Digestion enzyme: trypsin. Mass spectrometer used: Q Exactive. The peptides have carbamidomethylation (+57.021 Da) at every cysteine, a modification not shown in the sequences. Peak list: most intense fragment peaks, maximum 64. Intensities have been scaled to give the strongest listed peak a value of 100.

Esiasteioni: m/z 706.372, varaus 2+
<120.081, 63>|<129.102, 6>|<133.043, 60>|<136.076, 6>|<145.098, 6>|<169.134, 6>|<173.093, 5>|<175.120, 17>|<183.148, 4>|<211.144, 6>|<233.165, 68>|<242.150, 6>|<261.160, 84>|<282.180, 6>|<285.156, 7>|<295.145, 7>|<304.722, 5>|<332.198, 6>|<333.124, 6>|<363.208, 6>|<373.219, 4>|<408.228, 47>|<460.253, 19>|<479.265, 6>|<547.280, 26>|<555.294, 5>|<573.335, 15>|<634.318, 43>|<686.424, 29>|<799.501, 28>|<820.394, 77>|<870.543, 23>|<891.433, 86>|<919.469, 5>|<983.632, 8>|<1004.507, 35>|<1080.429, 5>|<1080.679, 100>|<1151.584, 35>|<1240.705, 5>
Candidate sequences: {"IFFIAWSPSTSR": "98%"}
Mods: none
Neutral mass: 1410.729 Da
Residues the ladder does not order: I1-F2, P8-S11
Fragment matches: 120.081 = imm F, 175.120 = y1, 233.165 = a2, 261.160 = b2, 295.145 = int(FF), 332.198 = int(FIA), 408.228 = b3, 479.265 = int(FFIA), 547.280 = y5, 634.318 = y6, 820.394 = y7, 891.433 = y8, 1004.507 = y9, 1151.584 = y10